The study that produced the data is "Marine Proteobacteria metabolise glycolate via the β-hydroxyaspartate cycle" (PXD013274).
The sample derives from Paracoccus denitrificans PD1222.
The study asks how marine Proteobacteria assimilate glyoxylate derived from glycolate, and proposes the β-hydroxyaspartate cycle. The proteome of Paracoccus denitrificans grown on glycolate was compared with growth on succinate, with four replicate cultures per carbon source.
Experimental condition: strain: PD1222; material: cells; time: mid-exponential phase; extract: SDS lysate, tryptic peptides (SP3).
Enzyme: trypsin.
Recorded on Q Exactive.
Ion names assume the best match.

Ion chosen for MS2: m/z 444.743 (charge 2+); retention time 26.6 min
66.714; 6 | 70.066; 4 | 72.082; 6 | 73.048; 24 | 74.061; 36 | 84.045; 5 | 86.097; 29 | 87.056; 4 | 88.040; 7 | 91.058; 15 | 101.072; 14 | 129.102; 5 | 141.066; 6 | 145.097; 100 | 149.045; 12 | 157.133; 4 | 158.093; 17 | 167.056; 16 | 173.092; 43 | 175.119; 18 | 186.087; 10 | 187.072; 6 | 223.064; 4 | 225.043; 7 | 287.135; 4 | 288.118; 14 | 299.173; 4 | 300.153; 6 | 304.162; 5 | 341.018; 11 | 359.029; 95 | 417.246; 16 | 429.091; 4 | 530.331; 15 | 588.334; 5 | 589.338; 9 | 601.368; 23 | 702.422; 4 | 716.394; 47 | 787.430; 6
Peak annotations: 74.06 -> a1 | 84.05 -> imm E-H2O | 86.10 -> imm L/I | 88.04 -> imm D | 145.10 -> a2 | 158.09 -> y1-NH3 | 173.09 -> b2 | 175.12 -> y1 | 187.07 -> int(AD) | 287.14 -> y2-NH3 | 288.12 -> b3 | 300.15 -> int(DAL) | 304.16 -> y2 | 417.25 -> y3 | 530.33 -> y4 | 601.37 -> y5 | 716.39 -> y6 | 787.43 -> y7
Match: TADALIER - 0.99
Modified residues: none; Calculated monoisotopic mass: 887.4712 Da; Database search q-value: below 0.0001; From protein: methylmalonate-semialdehyde dehydrogenase (CoA acylating) (Pden_4479, A1BAJ9); Observed mass: 887.471 Da; Residues whose order the peaks leave open: none